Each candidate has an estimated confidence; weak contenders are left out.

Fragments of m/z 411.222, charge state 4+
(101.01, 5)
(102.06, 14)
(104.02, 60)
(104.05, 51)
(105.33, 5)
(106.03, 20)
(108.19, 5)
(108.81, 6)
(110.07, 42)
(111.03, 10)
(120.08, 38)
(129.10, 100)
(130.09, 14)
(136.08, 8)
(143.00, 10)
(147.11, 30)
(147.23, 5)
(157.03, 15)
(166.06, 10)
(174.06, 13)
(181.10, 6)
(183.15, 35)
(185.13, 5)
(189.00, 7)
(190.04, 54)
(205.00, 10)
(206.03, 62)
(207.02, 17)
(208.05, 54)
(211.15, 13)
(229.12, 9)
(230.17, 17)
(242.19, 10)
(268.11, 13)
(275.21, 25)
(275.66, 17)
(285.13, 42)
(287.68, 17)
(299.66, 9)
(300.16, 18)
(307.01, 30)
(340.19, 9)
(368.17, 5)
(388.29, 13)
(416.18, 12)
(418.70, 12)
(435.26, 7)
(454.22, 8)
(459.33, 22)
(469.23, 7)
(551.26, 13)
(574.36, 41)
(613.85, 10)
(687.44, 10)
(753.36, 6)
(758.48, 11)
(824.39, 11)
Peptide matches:
1. MFHPIEEALDALKK: 0.99
PTMs: none; Share of listed intensity explained: 45%; From protein: Riboflavin biosynthesis protein RibBA (ribBA, P17620); Species: Bacillus subtilis; Neutral mass: 1640.859 Da; Order taken from the database: M1-H3, P4-E7
Annotation:
102.06 → E immonium
104.05 → M immonium
110.07 → H immonium
120.08 → F immonium
129.10 → y1-H2O
130.09 → y1-NH3
147.11 → y1
230.17 → y4^2
275.21 → y2
287.68 → y5^2
300.16 → internal ALD
340.19 → internal PIE
388.29 → y3
416.18 → b3
435.26 → y8-H2O^2
459.33 → y4
469.23 → internal PIEE
574.36 → y5
613.85 → y11^2
687.44 → y6
758.48 → y7

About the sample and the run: The material is from Bacillus subtilis subsp. subtilis str. 168. The digest was prepared with trypsin. Instrument | Q Exactive.